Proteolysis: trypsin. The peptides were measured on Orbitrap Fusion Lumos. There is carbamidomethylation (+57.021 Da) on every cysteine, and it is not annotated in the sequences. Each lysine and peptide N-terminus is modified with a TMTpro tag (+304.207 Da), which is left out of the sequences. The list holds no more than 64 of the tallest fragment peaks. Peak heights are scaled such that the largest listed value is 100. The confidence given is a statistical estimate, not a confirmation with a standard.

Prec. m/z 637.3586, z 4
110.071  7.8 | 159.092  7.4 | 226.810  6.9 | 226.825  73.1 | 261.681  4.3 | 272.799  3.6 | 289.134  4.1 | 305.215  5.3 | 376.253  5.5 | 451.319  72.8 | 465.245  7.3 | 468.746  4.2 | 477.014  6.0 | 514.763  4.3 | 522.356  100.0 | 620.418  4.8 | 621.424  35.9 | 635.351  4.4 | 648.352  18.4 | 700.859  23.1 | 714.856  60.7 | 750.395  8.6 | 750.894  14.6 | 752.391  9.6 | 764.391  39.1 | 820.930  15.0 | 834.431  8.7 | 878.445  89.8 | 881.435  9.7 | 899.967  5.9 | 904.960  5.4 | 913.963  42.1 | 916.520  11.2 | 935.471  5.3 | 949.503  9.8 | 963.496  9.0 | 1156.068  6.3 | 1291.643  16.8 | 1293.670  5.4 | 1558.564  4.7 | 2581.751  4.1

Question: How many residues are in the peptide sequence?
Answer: 17 amino acid residues.

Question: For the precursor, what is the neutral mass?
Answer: Applying (m/z − 1.00728) × 4 yields 2545.405 Da.

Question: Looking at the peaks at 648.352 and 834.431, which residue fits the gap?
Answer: Observed difference: 186.079. Matching residue: tryptophan (W). Residue mass: 186.079.

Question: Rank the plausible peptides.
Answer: EVDWTQLDHVIDAVVAK (prob. 99%)

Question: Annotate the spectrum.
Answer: 451.32 y1, 522.36 y2, 261.68 y2^2+, 621.42 y3, 648.35 b3, 834.43 b4, 935.47 b5, 1291.64 b8, 714.86 b9^2+, 764.39 b10^2+, 820.93 b11^2+, 878.45 b12^2+, 913.96 b13^2+, 963.50 b14^2+, 904.96 b13-18^2+, 465.25 int. LDHV, 110.07 Imm-H, 159.09 Imm-W, 305.22 tag ion

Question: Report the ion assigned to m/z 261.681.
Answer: The peak at m/z 261.681 is assigned to y2^2+, which represents the last 2 residues (AK), charge 2+.

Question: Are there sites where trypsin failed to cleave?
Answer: There are none.